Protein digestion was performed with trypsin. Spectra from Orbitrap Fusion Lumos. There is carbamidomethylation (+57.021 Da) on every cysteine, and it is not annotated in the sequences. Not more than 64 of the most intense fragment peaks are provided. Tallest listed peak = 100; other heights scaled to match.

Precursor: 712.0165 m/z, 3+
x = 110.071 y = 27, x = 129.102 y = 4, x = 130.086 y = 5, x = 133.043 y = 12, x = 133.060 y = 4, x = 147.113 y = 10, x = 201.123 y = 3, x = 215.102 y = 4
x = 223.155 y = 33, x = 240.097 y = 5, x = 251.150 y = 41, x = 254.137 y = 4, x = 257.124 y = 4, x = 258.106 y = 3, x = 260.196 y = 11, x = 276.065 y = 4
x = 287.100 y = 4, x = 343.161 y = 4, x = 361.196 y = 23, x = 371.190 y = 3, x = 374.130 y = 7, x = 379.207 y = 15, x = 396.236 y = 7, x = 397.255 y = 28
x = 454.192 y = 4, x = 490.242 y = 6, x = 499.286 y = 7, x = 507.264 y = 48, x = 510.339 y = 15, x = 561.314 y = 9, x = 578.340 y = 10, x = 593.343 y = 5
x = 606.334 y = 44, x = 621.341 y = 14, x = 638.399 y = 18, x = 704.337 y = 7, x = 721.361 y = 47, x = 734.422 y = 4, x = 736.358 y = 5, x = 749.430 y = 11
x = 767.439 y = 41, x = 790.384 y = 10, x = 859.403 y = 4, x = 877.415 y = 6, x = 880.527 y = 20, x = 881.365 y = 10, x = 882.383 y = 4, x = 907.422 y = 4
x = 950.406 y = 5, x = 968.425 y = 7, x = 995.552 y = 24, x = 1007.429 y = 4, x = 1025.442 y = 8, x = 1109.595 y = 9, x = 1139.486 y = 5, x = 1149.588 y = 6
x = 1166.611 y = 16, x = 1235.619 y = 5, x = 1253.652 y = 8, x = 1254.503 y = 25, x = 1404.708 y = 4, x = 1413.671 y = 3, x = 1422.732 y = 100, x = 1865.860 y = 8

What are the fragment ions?
y_1 = 147.113, y_2 = 260.196, y_3 = 397.255, y_4 = 510.339, y_5 = 638.399, y_6 = 767.439, y_7 = 880.527, y_8 = 995.552, y_9 = 1109.595, y_10 = 1166.611, y_11 = 1253.652, y_12 = 1413.671, b_2 = 251.150, b_3 = 379.207, b_4 = 507.264, b_4^2 = 254.137, b_5 = 606.334, b_6 = 721.361, b_8 = 968.425, b_9 = 1025.442, b_10 = 1139.486, b_11 = 1254.503, y_1-H2O = 129.102, y_1-NH3 = 130.086, y_6-H2O = 749.430, y_10-NH3 = 1149.588, y_11-H2O = 1235.619, y_16-H2O = 1865.860, b_3-H2O = 361.196, b_4-NH3 = 490.242, b_6-NH3 = 704.337, b_8-H2O = 950.406, b_9-H2O = 1007.429, a_2 = 223.155, a_5 = 578.340, internal VD = 215.102, internal EQ-H2O = 240.097, internal QQ = 257.124, internal EQ = 258.106, internal DC = 276.065, internal GND = 287.100, internal QVD = 343.161, internal LEQ = 371.190, internal SGND = 374.130, imm H = 110.071, imm C(cam) = 133.043

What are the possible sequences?
HIQQVDCSGNDLEQLHIK
Est. probability: 0.99

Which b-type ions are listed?
b2, b3, b4, b5, b6, b8, b9, b10 and b11.

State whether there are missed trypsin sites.
No site was missed.

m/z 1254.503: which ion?
m/z 1254.503 is b_11: the first 11 residues (HIQQVDCSGND), charge 1+.